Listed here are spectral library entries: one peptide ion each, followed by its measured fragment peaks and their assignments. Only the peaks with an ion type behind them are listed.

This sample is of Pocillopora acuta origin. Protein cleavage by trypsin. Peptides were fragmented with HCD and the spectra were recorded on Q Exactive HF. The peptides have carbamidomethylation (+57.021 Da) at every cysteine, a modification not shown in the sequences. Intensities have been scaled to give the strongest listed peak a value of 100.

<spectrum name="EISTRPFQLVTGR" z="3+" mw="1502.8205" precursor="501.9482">
<productMz>120.081 158.092 175.119 215.139 316.163 333.189 341.217 432.257 545.341 569.302 587.838 622.843 631.355 813.426 941.486</productMz>
<i>100.0 7.5 32.8 32.0 6.1 16.7 8.1 20.8 18.9 7.7 8.6 8.9 67.5 6.9 9.2</i>
<assignment>"imm(F)" "y1-NH3" "y1" "a2" "y3-NH3" "y3" "int QLV" "y4" "y5" "b5-H2O" "y10++" "y11-NH3++" "y11++" "b7-H2O" "b8-H2O"</assignment>
</spectrum>
Confidence: 99%

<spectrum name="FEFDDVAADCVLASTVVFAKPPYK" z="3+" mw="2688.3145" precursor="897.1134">
<productMz>249.123 258.109 260.106 263.102 276.064 277.118 330.129 347.101 375.134 378.129 401.167 407.230 424.188 446.168 477.199 486.272 488.214 504.281 507.174 539.211 632.377 636.227 654.241 703.416 725.309 753.300 824.344 850.484 895.380 933.497 949.551 969.014 1048.623 1149.671 1170.428 1236.700 1269.518 1307.735 1420.820 1519.892 1794.942</productMz>
<i>55.1 3.3 3.7 5.0 3.3 54.2 6.8 5.4 6.3 21.0 5.1 6.9 5.1 4.0 4.5 7.0 3.2 100.0 4.4 5.0 15.5 3.8 7.1 14.1 4.5 5.4 3.7 24.3 4.4 4.8 28.4 9.1 12.1 12.5 3.9 28.6 6.5 28.4 22.9 5.2 3.9</i>
<assignment>"a2" "int AAD" "int CV" "int FD" "int DC" "b2" "int DDV" "int ADC" "int DCV" "int FDD" "int DDVA" "y3" "b3" "int ADCV" "int FDDV" "y4-H2O" "int DCVL" "y4" "int EFDD" "b4" "y5" "b5-H2O" "b5" "y6" "a6" "b6" "b7" "y7" "b8" "y17++" "y8" "y18++" "y9" "y10" "b10" "y11" "b11" "y12" "y13" "y14" "y16"</assignment>
</spectrum>
Confidence: 99%

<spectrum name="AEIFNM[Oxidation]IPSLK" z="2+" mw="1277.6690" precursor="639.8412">
<productMz>102.055 104.053 120.081 129.102 130.086 147.113 173.092 201.087 260.197 314.172 444.282 557.372 754.451 818.448 901.517 965.511 1078.598</productMz>
<i>27.8 14.1 100.0 81.4 17.6 31.3 29.0 59.0 8.0 11.1 65.8 6.6 8.3 18.1 13.0 19.6 8.6</i>
<assignment>"imm(E)" "imm(M)" "imm(F)" "y1-H2O" "y1-NH3" "y1" "a2" "b2" "y2" "b3" "y4" "y5" "y7-CH4SO" "y7" "y8-CH4SO" "y8" "y9"</assignment>
</spectrum>
Confidence: 99%